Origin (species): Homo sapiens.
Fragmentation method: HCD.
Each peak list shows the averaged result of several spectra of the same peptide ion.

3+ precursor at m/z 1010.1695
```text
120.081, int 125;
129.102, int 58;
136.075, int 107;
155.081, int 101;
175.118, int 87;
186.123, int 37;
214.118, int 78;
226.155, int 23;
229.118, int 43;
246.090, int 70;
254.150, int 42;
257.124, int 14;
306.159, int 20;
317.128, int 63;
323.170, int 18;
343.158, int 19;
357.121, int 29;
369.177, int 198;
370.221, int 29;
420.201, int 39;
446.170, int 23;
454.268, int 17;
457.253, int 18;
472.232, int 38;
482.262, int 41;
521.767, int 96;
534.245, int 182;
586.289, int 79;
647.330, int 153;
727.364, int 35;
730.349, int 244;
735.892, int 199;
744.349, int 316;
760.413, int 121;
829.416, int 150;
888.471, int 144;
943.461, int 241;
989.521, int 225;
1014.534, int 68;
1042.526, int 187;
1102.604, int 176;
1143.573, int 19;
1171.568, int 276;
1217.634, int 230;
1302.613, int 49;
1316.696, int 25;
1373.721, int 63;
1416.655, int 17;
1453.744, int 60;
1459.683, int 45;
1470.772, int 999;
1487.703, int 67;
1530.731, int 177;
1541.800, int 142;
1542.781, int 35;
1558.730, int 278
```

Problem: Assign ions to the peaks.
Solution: 175.118: y1 | 306.159: y2 | 420.201: y3 | 534.245: y4 | 647.330: y5 | 760.413: y6 | 888.471: y7 | 989.521: y8 | 1102.604: y9 | 1217.634: y10 | 1316.696: y11 | 1373.721: y12 | 1470.772: y13 | 735.892: y13^2+ | 1541.800: y14 | 370.221: b3 | 457.253: b4 | 730.349: b7 | 829.416: b8 | 943.461: b9 | 472.232: b9^2+ | 1042.526: b10 | 521.767: b10^2+ | 1171.568: b11 | 586.289: b11^2+ | 1302.613: b12 | 1416.655: b13 | 1487.703: b14 | 744.349: b14^2+ | 1558.730: b15 | 1453.744: y13-NH3 | 1014.534: a10 | 1143.573: a11 | 1459.683: a14 | 1530.731: a15 | 155.081: int. PG | 186.123: int. NV-CO | 214.118: int. NV | 229.118: int. VE | 246.090: int. MN | 254.150: int. PGV | 257.124: int. NAA | 317.128: int. MNA | 343.158: int. NVE | 369.177: int. PGVD | 446.170: int. EMNA | 482.262: int. PGVDL | 1542.781: y14 M+1

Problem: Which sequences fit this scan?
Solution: RNVSTGDVNVEMNAAPGVDLTQLLNNMR 99%

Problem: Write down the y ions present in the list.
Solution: y1, y2, y3, y4, y5, y6, y7, y8, y9, y10, y11, y12, y13 and y14.

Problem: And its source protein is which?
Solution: Keratin, type I cytoskeletal 10 (KRT10, P13645), residues 295 to 322.